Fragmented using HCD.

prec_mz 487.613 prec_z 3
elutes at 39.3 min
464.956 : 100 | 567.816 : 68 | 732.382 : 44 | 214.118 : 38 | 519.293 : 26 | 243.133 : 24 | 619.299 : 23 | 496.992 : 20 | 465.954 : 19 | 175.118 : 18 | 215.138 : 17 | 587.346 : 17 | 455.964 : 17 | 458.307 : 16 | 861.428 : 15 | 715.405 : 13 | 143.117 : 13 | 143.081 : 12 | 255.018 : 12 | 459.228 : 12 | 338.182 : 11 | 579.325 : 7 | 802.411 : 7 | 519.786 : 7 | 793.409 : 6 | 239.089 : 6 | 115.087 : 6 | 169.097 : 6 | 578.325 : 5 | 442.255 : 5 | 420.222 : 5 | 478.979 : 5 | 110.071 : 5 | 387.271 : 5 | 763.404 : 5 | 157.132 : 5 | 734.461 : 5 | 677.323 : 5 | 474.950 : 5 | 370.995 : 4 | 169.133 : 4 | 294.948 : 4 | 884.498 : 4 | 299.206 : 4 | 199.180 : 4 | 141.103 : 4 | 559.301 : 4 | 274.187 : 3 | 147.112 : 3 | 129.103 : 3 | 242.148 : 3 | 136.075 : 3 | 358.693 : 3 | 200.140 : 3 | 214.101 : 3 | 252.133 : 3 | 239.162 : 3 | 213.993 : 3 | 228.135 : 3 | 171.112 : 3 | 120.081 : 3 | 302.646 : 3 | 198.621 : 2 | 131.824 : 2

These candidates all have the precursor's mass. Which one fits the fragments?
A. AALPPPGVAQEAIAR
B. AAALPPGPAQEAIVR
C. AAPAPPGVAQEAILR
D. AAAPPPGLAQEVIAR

Which one? B, AAALPPGPAQEAIVR. b and y ions that find a matching peak: 2 for A, 12 for B, 2 for C and 6 for D.

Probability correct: 0.99
Annotation:
115.087: a2
143.081: b2
175.118: y1
214.118: b3
252.133: internal PPG
274.187: y2
387.271: y3
420.222: internal PPGPA
442.255: y8(2+)
458.307: y4
519.293: y10(2+)
559.301: y11-NH3(2+)
567.816: y11(2+)
578.325: b7
587.346: y5
715.405: y6